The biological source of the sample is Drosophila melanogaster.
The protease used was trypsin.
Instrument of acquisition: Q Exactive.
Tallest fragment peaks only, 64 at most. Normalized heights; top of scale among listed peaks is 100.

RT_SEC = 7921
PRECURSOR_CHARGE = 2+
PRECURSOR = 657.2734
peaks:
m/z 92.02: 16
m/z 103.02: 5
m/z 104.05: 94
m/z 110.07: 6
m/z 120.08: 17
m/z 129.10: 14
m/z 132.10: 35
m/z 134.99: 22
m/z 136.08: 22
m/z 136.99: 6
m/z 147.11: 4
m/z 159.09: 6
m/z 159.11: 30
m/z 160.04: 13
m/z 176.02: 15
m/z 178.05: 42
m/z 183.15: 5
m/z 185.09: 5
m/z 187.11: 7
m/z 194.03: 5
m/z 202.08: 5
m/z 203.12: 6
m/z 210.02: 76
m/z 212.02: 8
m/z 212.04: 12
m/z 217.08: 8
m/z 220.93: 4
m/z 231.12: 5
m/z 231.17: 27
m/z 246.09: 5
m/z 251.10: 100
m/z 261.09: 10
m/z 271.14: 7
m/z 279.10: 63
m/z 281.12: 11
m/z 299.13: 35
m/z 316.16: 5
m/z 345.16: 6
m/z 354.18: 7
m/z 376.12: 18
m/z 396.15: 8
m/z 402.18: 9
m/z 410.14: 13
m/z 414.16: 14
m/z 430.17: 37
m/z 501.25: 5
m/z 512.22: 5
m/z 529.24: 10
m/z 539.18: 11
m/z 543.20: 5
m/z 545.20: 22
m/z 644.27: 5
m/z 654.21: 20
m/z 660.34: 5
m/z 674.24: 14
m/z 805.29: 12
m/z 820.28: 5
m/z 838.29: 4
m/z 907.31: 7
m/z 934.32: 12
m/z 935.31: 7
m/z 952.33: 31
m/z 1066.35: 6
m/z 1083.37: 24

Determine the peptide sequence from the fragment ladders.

Given a precursor m/z of 657.2734 and a charge of 2+, the neutral mass equals 1312.532 Da.

Reading from the C-terminal end, the y series starts at water plus a proton (19.018):
y1 132.10: +113.08 = L/I
y2 231.17: +99.07 = V
y 660.34: +429.17 = a gap, left open
The gap from the last y ion to the whole peptide (MH+) is 653.20, which corresponds to a gap, left open

b ions in order from the N-terminus, measured from a proton (1.007):
b2 279.10: +278.09 = maybe D + Y, or F + M, or M + M(+15.99); order not shown
b3 410.14: +131.04 = M
b4 539.18: +129.04 = E
b5 654.21: +115.03 = D
b7 838.29: +184.08 = maybe P + S; order not shown
b8 952.33: +114.04 = N
b9 1083.37: +131.04 = M
Delta mass, final b ion to full peptide (MH+ minus water): 212.16 = maybe L/I + V; order not shown

These singly charged ions give only part of the sequence: [278.09 Da]MED[184.08 Da]NMVL. Read L as L or I.

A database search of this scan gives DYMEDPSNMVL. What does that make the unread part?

- DY: calculated 278.090, observed 278.09
- PS: calculated 184.085, observed 184.08
Peptide mass: 1312.532 Da (calculated).

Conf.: secure
Ions assigned: 104.05 immonium M, 132.10 y1, 136.08 immonium Y, 185.09 int. PS, 202.08 int. SN, 203.12 int. MV-28, 231.12 int. MV, 231.17 y2, 246.09 int. NM, 251.10 a2, 261.09 b2-18, 279.10 b2, 281.12 int. PSN-18, 299.13 int. PSN, 345.16 int. NMV, 376.12 int. MED, 410.14 b3, 414.16 int. DPSN, 430.17 int. PSNM, 529.24 int. PSNMV, 539.18 b4, 654.21 b5, 660.34 y6, 820.28 b7-18, 838.29 b7, 934.32 b8-18, 935.31 b8-17, 952.33 b8, 1066.35 b9-17, 1083.37 b9